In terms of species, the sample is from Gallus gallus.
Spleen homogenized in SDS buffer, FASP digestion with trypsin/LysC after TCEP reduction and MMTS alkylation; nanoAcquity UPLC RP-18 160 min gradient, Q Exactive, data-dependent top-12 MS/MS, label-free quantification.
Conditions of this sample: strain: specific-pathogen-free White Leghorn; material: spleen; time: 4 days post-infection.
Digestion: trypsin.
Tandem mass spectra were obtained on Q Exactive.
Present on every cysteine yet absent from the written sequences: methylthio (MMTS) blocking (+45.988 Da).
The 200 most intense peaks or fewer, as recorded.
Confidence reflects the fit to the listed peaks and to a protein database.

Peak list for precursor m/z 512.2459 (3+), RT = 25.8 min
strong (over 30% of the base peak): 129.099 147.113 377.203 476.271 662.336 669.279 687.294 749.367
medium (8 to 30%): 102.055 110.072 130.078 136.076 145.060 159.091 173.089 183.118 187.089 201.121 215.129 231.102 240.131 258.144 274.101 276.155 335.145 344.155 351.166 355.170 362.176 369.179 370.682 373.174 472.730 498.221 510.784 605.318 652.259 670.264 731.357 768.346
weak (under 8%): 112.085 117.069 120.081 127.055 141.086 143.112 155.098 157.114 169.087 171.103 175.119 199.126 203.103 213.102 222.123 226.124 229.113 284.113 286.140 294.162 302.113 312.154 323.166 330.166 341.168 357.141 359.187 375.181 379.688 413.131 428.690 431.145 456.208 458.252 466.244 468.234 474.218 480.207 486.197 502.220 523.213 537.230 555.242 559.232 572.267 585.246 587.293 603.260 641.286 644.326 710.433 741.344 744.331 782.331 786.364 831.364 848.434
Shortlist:
- QKEEGDVSGEVTEK: almost certain, 99%
Formula: C62H103N17O28
Theoretical neutral mass: 1533.7158 Da
Precursor error: +0.0 ppm
Bond coverage: 9 of 13
Protein's organism: Gallus gallus
Precursor neutral mass: 1533.716 Da
Stretches of unproven order: Q1-G5
What each peak is:
147.113 y1
276.155 y2
377.203 y3
476.271 y4
605.318 y5
662.336 y6
749.367 y7
848.434 y8
572.267 b5
687.294 b6
344.155 b6 2+
786.364 b7
258.144 y2-H2O
644.326 y6-H2O
731.357 y7-H2O
240.131 b2-NH3
120.081 b2-H2O 2+
369.179 b3-NH3
498.221 b4-NH3
555.242 b5-NH3
669.279 b6-H2O
670.264 b6-NH3
335.145 b6-H2O 2+
768.346 b7-H2O
428.690 b8-NH3 2+
145.060 int SG
274.101 int SGE
286.140 int GEV
312.154 int EVT-H2O
330.166 int EVT
373.174 int VSGE
102.055 immonium E